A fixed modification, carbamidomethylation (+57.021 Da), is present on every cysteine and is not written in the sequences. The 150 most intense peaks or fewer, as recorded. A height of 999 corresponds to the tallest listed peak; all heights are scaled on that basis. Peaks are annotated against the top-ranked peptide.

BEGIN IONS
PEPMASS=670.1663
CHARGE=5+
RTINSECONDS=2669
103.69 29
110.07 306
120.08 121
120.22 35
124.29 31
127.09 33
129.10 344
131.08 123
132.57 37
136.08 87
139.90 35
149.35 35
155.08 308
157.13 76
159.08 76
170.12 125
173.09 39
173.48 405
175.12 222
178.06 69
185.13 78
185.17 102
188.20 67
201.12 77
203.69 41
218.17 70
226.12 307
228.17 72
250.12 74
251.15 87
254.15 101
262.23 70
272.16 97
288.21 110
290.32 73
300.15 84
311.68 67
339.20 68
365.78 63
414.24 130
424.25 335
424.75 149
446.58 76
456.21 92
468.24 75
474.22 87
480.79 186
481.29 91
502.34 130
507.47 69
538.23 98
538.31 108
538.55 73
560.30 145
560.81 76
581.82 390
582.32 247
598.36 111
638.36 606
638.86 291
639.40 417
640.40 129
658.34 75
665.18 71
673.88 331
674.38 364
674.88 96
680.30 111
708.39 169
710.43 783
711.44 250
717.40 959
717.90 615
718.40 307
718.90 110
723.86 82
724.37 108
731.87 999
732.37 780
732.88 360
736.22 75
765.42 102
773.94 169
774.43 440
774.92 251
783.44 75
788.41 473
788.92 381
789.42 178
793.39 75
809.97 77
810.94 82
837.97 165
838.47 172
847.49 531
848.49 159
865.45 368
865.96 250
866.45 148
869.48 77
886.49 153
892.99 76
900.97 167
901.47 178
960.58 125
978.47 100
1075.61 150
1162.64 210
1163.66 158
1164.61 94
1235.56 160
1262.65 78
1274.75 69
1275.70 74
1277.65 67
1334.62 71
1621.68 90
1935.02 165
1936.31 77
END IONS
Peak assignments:
110.07,immonium H
127.09,internal PG-CO
131.08,internal SA-CO
155.08,internal PG
157.13,internal AL-CO
159.08,internal SA
175.12,y1
185.13,internal AL
201.12,internal LS
226.12,internal PGA
228.17,b2
251.15,internal HL
254.15,internal ALS-H2O
272.16,internal ALS
288.21,y2
300.15,internal DAL
311.68,y4-NH3++
339.20,internal LPGA
414.24,b4
424.25,y6++
424.75,y6++ M+1
468.24,b5-NH3
480.79,y7++
481.29,y7++ M+1
502.34,y3
538.31,y8++
560.30,b12++
560.81,b12++ M+1
581.82,y9++
582.32,y9++ M+1
598.36,b6
638.36,y10++
638.86,y10++ M+1
639.40,y4
640.40,y4 M+1
673.88,y11++
674.38,y11++ M+1
674.88,y11++ M+2
708.39,y12-H2O++
710.43,y5
711.44,y5 M+1
717.40,y12++
717.90,y12++ M+1
718.40,y12++ M+2
718.90,y12++ M+3
731.87,b15++
732.37,b15++ M+1
732.88,b15++ M+2
773.94,y13++
783.44,b8
788.41,b16++
788.92,b16++ M+1
789.42,b16++ M+2
837.97,y15++
838.47,y15++ M+1
847.49,y6
865.45,b18++
865.96,b18++ M+1
886.49,y16++
900.97,b19++
901.47,b19++ M+1
960.58,y7
1075.61,y8
1162.64,y9
1275.70,y10
Peptide call: KVADALANAAGHLDDLPGALSALSDLHAHK[hydroxyisobutyryl]LR, probability 0.90
Calculated monoisotopic mass: 3345.7793 Da; Bond coverage: 22 of 31; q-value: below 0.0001; Observed mass: 3345.795 Da; Order taken from the database: K1-V2, A3-D4, A5-L6, A7-N8, A9-H12, L13-D15

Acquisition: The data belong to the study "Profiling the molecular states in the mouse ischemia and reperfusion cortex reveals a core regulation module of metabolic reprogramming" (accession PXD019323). Origin (species): Mus musculus. Digestion of the proteins employed trypsin. Peptides were fragmented with HCD and the spectra were recorded on Q Exactive Plus.